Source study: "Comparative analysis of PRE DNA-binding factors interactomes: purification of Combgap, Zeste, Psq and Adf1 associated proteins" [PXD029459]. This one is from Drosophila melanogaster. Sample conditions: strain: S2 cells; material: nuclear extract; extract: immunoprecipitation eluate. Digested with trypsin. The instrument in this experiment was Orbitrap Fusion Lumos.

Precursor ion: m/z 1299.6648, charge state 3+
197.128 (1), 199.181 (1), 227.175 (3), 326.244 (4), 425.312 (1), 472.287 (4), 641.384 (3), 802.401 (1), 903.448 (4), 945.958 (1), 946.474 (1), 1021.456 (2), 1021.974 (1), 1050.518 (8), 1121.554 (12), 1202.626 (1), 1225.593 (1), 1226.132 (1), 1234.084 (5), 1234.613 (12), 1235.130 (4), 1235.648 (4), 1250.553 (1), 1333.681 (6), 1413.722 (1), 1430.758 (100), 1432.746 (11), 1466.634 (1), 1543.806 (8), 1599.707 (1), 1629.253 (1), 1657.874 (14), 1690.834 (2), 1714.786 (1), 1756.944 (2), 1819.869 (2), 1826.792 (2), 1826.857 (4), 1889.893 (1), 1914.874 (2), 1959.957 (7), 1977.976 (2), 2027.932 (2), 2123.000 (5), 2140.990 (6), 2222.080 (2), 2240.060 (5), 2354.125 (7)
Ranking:
1) LLVVTDPNTDHQPIM[+15.9949]EASYVNIPVIAFTNTDSPLR, 0.99
Error: +1.5 ppm
Backbone bonds with an ion: 19 of 34
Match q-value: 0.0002
Precursor neutral mass: 3895.973 Da
Order not fixed by the main ion series: T5-D6, P7-Q12, P13-I14, P23-I25, N29-D31, S32-R35
Fragment matches:
472.287  y4
802.401  y7
903.448  y8
1050.518  y9
1121.554  y10
1430.758  y13
1657.874  y15
1756.944  y16
227.175  b2
326.244  b3
425.312  b4
641.384  b6
1333.681  b12
1543.806  b14
1690.834  b15
1819.869  b16
945.958  b17++
1977.976  b18
2140.990  b19
2240.060  b20
2354.125  b21
1413.722  b13-NH3
1959.957  b18-H2O
2123.000  b19-H2O
2222.080  b20-H2O
1225.593  b22-NH3++
199.181  a2
197.128  internal PV